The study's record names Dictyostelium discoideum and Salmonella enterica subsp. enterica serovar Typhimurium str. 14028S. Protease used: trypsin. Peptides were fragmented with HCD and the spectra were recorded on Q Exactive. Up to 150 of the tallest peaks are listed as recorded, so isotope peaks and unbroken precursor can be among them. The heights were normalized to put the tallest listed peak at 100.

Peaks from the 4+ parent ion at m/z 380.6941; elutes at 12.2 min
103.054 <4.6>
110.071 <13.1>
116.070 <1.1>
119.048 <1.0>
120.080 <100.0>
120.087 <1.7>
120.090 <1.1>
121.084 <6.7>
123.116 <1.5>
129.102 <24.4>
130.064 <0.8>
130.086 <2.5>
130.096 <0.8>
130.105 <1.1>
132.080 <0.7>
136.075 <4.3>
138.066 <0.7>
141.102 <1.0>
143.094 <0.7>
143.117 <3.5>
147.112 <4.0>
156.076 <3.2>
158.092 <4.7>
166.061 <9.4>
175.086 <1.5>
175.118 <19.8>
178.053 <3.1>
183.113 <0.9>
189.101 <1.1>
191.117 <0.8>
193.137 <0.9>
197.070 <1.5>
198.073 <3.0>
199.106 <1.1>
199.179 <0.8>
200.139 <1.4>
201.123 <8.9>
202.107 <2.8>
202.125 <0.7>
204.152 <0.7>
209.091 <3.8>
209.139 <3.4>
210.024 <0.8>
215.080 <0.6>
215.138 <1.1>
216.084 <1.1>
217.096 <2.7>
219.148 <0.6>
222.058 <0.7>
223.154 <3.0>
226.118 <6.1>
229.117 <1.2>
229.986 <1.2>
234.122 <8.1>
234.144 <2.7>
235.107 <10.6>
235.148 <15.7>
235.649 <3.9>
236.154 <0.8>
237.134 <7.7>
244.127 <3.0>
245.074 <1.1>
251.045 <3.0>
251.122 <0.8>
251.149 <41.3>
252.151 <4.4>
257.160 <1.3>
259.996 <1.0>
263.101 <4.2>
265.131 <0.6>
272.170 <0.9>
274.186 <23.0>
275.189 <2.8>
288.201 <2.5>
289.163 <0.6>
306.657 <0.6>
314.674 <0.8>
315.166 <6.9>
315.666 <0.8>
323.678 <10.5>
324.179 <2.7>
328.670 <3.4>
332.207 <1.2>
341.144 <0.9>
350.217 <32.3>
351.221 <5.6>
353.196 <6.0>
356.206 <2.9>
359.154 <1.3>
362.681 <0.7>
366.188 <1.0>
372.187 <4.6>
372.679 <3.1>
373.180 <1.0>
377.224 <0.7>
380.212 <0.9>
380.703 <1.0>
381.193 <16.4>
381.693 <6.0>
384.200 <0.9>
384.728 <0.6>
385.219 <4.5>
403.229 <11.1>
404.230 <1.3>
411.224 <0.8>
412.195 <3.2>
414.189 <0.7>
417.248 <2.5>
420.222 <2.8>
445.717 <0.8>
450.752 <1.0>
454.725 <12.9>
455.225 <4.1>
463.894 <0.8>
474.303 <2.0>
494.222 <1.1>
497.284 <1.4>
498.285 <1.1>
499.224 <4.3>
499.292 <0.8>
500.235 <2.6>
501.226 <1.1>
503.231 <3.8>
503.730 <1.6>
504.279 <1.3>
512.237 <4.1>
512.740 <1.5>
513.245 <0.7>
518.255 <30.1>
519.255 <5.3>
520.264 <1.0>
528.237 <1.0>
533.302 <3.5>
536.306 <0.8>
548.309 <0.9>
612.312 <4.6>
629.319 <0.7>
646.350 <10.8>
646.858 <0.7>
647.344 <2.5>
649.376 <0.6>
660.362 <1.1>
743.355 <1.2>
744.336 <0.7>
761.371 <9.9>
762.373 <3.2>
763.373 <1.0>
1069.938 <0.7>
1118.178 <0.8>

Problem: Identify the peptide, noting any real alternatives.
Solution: IHVFDFDKDEVR
Probability: 99%
Runners-up: none close

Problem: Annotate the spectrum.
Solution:
mz,ion
175.118,y1
274.186,y2
403.229,y3
518.255,y4
646.350,y5
323.678,y5^2
761.371,y6
454.725,y7^2
512.237,y8^2
251.149,b2
350.217,b3
497.284,b4
612.312,b5
306.657,b5^2
158.092,y1-17
257.160,y2-17
385.219,y3-18
501.226,y4-17
629.319,y5-17
314.674,y5-18^2
315.166,y5-17^2
372.187,y6-18^2
372.679,y6-17^2
445.717,y7-18^2
503.231,y8-18^2
332.207,b3-18
223.154,a2
201.123,int(EV-28)
209.139,int(HV-28)
229.117,int(EV)
235.107,int(FD-28)
237.134,int(HV)
244.127,int(DK)
245.074,int(DE)
263.101,int(FD)
359.154,int(DKD)
384.200,int(HVF)
499.224,int(HVFD)
110.071,H immonium
120.080,F immonium
121.084,F immonium isotope
202.125,int(EV-28) isotope
252.151,b2 isotope
275.189,y2 isotope
315.666,y5-17^2 isotope
324.179,y5^2 isotope
351.221,b3 isotope
373.180,y6-17^2 isotope
404.230,y3 isotope
455.225,y7^2 isotope
503.730,y8-18^2 isotope
512.740,y8^2 isotope
513.245,y8^2 2nd isotope
519.255,y4 isotope
762.373,y6 isotope
763.373,y6 2nd isotope